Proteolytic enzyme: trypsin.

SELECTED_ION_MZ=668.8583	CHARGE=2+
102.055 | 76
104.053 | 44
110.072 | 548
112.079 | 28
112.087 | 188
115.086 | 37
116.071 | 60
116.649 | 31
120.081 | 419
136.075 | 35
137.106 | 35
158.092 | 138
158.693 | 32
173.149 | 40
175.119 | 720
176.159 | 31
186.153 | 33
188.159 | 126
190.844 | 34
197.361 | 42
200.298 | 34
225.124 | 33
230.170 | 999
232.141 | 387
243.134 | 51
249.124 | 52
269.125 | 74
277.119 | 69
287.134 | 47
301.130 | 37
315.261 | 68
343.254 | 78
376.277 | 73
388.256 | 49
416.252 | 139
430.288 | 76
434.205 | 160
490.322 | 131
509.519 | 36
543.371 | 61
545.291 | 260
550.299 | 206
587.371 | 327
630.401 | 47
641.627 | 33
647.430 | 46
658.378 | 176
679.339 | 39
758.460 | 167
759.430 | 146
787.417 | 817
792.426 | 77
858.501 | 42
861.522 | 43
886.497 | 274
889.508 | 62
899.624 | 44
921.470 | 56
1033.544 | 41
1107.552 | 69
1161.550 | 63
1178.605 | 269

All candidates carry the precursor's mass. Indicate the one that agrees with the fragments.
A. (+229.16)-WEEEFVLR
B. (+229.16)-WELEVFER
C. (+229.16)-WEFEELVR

Answer: B, (+229.16)-WELEVFER.

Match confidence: confident, 99%
Ion assignments:
230.170: tag ion
787.417: b4
175.119: y1
120.081: immonium F
886.497: b5
545.291: b2
550.299: y4
112.087: immonium R-NH3
658.378: b3
434.205: y3-NH3
416.252: b1
158.092: y1-NH3
792.426: y6
102.055: immonium E
277.119: internal FE
921.470: y7
249.124: internal FE-CO
243.134: internal EL
388.256: a1
287.134: y2-NH3
1033.544: b6
679.339: y5
225.124: internal EL-H2O